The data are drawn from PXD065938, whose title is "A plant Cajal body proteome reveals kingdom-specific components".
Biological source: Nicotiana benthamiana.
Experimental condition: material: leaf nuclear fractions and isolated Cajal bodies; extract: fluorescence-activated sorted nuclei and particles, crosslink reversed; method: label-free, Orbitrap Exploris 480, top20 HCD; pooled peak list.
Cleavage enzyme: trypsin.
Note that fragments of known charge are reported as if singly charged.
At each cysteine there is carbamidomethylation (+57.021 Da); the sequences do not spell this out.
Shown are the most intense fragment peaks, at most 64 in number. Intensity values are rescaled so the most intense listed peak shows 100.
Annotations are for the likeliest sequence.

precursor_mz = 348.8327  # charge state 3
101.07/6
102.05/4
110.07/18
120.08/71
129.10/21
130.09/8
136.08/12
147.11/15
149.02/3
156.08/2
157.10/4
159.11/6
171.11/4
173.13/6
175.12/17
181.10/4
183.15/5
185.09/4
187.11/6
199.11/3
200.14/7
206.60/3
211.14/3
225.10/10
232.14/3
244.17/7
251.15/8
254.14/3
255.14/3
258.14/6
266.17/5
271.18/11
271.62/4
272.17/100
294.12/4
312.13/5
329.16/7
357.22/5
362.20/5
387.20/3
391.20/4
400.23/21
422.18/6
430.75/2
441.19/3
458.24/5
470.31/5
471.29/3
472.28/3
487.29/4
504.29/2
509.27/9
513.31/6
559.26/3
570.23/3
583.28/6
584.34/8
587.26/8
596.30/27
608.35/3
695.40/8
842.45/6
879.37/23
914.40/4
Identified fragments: y1 +R = 175.12; y2 +P = 272.17; y3 +D = 387.20; y4 +A = 458.24; b2 +HS = 225.10; b3 +S = 312.13; b5 +QF = 587.26; y2-NH3 = 255.14; b3-H2O = 294.12; b4-H2O = 422.18; b5-NH3 = 570.23; a5 = 559.26; imm(Q) = 101.07; imm(H) = 110.07; imm(F) = 120.08
Rank 1: HSSQFADPR (prob. 99%)
Precursor error: -2.1 ppm; Intensity explained: 44%; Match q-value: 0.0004; Observed mass: 1043.476 Da; Stretches of unproven order: H1-S2, Q4-F5